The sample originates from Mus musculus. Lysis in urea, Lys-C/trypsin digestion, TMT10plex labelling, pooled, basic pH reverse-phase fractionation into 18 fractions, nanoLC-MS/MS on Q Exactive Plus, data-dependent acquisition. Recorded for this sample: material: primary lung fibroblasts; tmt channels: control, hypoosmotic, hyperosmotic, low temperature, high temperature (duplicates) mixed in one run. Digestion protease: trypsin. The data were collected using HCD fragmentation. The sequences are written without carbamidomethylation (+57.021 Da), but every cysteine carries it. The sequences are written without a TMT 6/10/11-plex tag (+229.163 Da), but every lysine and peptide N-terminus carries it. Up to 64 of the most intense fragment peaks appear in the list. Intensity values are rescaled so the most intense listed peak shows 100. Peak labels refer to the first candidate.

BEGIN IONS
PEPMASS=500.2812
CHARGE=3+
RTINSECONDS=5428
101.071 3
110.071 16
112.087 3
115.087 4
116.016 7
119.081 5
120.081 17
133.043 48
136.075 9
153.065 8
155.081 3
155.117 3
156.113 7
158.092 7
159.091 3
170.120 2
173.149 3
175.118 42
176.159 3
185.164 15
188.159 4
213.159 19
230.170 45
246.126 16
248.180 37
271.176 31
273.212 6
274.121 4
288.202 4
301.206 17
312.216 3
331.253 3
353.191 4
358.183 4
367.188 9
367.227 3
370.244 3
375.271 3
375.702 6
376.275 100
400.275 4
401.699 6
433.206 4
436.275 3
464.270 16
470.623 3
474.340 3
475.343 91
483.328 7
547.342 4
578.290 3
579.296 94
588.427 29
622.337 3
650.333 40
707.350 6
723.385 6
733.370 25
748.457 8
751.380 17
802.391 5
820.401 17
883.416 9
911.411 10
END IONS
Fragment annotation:
133.043 → immonium C(cam)
136.075 → immonium Y
185.164 → int. LV-CO
213.159 → int. LV
230.170 → whole tag
246.126 → int. CL-CO
273.212 → a1
274.121 → int. CL
301.206 → b1
376.275 → y1
436.275 → a2
464.270 → b2
475.343 → y2
579.296 → b3
588.427 → y3
622.337 → a4
650.333 → b4
723.385 → a5
733.370 → b5-H2O
748.457 → y4
751.380 → b5
883.416 → a6
911.411 → b6
Potential peptides:
* AYDATCLVK | 0.99
PTMs: only the fixed ones
Error: -3.3 ppm
Bonds covered: 8 of 8
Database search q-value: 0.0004
Source protein: S-formylglutathione hydrolase (Esd, Q9R0P3)
Protein positions: 201-209
Measured neutral mass: 1497.822 Da